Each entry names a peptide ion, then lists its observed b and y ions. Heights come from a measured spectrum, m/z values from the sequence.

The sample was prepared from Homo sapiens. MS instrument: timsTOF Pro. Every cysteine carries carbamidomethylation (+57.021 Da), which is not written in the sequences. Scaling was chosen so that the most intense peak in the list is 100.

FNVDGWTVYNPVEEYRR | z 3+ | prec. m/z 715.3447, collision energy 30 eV
713.36/100.0 <y11 2+>
892.42/78.6 <y14 2+>
1225.60/78.6 <y9>
262.12/76.8 <b2>
662.84/66.9 <y10 2+>
941.96/54.4 <y15 2+>
834.91/52.7 <y13 2+>
820.36/27.7 <b7>
494.28/8.0 <y3>

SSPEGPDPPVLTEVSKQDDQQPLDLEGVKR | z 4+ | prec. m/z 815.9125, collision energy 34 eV
820.92/100.0 <y14 2+>
408.73/77.5 <y7 2+>
577.83/76.8 <y10 2+>
978.01/68.2 <y17 2+>
513.80/62.9 <y9 2+>
458.19/58.9 <b5>
929.54/57.6 <y8>
1296.19/44.4 <y23 2+>
1026.59/43.0 <y9>
701.43/42.4 <y6>
670.27/40.4 <b7>
1247.66/39.7 <y22 2+>
459.30/37.1 <y4>
401.17/33.8 <b4>
816.46/31.8 <y7>
588.35/29.2 <y5>
1042.53/19.9 <y18 2+>

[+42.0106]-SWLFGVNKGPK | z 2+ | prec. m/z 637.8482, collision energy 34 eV
699.41/100.0 <y7>
846.48/78.3 <y8>
642.39/71.1 <y6>
576.28/55.6 <b4>
301.19/53.9 <y3>
543.32/50.0 <y5>
633.30/48.9 <b5>
959.57/40.6 <y9>
244.17/38.9 <y2>
316.13/38.9 <b2>
429.21/30.6 <b3>
732.37/27.2 <b6>
429.28/23.3 <y4>